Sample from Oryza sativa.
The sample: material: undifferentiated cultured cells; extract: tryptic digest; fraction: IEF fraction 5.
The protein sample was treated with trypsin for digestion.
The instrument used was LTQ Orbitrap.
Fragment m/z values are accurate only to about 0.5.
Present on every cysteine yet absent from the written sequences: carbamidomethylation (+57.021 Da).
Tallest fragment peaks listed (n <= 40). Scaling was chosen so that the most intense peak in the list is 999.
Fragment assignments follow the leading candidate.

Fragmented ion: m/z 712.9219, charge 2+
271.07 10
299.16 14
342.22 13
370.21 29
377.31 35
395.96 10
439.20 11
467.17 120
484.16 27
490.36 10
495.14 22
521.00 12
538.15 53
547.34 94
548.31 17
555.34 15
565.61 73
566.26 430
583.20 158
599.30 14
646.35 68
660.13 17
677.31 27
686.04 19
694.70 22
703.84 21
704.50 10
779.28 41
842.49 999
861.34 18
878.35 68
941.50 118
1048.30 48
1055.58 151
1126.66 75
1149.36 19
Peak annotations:
* 370.21 = b5
* 377.31 = y3
* 467.17 = b6-17
* 484.16 = b6
* 547.34 = y5
* 548.31 = y5 13C
* 566.26 = b7-17
* 583.20 = b7
* 646.35 = y6
* 677.31 = y14^2
* 703.84 = p-18^2
* 779.28 = b9
* 842.49 = y8
* 878.35 = b10
* 941.50 = y9
* 1055.58 = y10
* 1126.66 = y11
Matches:
1. AGVAANVPVVGLTTR 99%
Molecular formula: C62H109N19O19 | Calculated mass: 1423.8147 Da | Matched intensity: 86% | Bond coverage: 8 of 14 | Precursor neutral mass: 1423.829 Da | Order not shown by the fragments: G2-A4, P8-V9, G11-L12, T13-R15